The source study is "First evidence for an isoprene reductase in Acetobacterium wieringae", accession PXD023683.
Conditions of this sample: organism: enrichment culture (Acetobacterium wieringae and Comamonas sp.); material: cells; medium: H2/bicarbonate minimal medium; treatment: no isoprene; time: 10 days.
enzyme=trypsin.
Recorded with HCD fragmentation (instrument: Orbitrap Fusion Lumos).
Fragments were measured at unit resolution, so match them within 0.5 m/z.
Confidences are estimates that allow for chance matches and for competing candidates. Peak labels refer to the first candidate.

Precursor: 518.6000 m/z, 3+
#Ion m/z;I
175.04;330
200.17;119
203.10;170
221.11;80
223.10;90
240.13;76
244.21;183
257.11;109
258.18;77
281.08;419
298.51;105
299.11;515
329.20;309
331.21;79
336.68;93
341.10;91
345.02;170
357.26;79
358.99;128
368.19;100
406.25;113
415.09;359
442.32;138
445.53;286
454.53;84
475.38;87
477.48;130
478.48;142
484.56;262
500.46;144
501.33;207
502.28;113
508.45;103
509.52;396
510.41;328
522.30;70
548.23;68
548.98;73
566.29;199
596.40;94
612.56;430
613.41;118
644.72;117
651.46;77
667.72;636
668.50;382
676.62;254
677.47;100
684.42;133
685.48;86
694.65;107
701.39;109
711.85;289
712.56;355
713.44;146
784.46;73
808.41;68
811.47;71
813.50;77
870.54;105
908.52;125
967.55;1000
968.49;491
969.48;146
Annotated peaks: 175.04 is y1, 329.20 is y3, 442.32 is y4, 813.50 is y8, 967.55 is y10, 484.56 is y10(2+), 612.56 is y13(2+), 676.62 is y14(2+), 711.85 is y15(2+), 203.10 is b2, 331.21 is b3, 684.42 is y7 or b7, 870.54 is y9 or b9, 968.49 is y10 M+1
Assignment: MAQGAKPGEGGQLPGR (0.99)
Mods: none
Molecular formula: C64H108N22O21S
Calculated mass: 1552.7780 Da
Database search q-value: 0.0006
Precursor neutral mass: 1552.778 Da
Order not fixed by the main ion series: G4-K6, P7-G8, E9-Q12, P14-G15